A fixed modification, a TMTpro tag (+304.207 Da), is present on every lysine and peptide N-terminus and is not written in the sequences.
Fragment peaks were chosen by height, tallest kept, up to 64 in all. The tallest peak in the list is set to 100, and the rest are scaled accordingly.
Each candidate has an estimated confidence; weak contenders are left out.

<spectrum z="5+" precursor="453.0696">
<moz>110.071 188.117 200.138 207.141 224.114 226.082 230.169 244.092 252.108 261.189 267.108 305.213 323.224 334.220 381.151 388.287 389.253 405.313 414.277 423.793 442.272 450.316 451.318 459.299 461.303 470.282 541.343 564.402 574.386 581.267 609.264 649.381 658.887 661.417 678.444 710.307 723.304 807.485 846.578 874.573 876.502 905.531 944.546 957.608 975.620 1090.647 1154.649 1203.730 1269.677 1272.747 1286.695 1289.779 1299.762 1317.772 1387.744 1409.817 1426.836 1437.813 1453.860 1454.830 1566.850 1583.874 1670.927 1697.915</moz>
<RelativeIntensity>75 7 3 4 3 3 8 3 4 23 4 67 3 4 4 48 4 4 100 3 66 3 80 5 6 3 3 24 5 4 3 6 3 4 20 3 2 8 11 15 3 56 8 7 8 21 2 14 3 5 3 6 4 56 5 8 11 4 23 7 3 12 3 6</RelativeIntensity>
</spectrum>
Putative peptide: HKTDLNHENLK
Est. probability: 0.99
Not ruled out: -
Mods: only the fixed ones; Molecular formula: C81[13C]21H168N22[15N]6O28; Theoretical neutral mass: 2260.3109 Da; Precursor mass error: +0.3 ppm; From protein: Creatine kinase M-type (Ckm, P07310); Organism: Mus musculus
Annotated peaks:
- y1, 451.318
- y2, 564.402
- y3, 678.444
- y4, 807.485
- y5, 944.546
- y8, 1286.695
- y9, 1387.744
- b1, 442.272
- b2, 874.573
- b3, 975.620
- b4, 1090.647
- b5, 1203.730
- b6, 1317.772
- b7, 1454.830
- b8, 1583.874
- b9, 1697.915
- y3-NH3, 661.417
- y7-NH3, 1154.649
- y8-NH3, 1269.677
- b3-H2O, 957.608
- b6-H2O, 1299.762
- b7-NH3, 1437.813
- b8-NH3, 1566.850
- a1, 414.277
- a2, 846.578
- a6, 1289.779
- a7, 1426.836
- int NH-CO, 224.114
- int EN-H2O, 226.082
- int EN, 244.092
- int NH, 252.108
- int HE, 267.108
- int NHE, 381.151
- int KTD, 649.381
- immonium H, 110.071
- cleaved tag, 305.213

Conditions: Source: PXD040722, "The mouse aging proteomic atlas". This one is from Mus musculus. Sample details: strain: C57BL/6J; genotype: wild type; mixed in run: ages 6, 15, 24 and 30 months. Digestion: trypsin. Spectra were acquired on Orbitrap Fusion Lumos.